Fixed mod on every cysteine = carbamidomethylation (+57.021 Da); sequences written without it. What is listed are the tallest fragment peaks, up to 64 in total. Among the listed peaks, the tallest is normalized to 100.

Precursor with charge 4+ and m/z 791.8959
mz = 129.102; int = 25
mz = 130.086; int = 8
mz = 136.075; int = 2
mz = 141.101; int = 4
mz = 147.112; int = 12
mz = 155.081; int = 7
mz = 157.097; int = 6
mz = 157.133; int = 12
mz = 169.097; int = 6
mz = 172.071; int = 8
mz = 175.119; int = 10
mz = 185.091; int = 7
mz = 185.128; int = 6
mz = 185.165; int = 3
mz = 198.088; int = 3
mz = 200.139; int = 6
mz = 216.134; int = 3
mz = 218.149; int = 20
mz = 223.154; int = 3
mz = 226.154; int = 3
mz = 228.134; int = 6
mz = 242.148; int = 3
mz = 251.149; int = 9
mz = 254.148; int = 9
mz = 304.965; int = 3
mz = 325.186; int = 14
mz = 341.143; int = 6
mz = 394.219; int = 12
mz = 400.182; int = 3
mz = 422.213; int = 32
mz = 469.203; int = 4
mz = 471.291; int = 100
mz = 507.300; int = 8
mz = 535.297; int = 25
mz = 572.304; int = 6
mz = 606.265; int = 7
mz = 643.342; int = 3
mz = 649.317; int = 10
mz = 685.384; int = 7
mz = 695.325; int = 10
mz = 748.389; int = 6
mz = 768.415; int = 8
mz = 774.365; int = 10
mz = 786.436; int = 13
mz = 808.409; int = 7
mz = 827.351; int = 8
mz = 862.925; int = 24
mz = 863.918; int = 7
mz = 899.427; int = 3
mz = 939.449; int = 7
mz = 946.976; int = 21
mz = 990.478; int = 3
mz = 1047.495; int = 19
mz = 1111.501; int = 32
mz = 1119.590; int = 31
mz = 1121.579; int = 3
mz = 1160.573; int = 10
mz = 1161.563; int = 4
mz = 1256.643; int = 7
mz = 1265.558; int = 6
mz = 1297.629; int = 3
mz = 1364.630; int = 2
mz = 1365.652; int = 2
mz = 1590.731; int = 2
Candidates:
#1 SKENLLTPSSQSPAPDQQHPFSSHLYLR, high
Monoisotopic mass: 3163.5687 Da
Intensity explained: 23%
Bonds covered: 10 of 27
Protein: Spatacsin (Spg11, Q3UHA3)
Residues: 544-571
Taxon: Mus musculus
Measured neutral mass: 3163.554 Da
Stretches of unproven order: S1-K2, E3-L5, P8-Q11, P13-A14, P15-Q18, P20-L27
Peaks accounted for: 1119.59 y9; 862.93 y14^2; 946.98 y16^2; 786.44 b7; 175.12 y1; 768.42 b7-H2O; 606.27 int PDQQH; 685.38 b6; 1256.64 y10; 341.14 int PDQ; 572.30 b5; 469.20 int PDQQ; 400.18 int PSSQ; 216.13 b2; 990.48 y17^2; 136.08 Y immonium

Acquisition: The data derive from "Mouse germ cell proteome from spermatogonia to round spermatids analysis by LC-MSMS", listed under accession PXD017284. The sample was taken from Mus musculus. Proteolysis was carried out with trypsin. Acquisition: HCD on Q Exactive HF.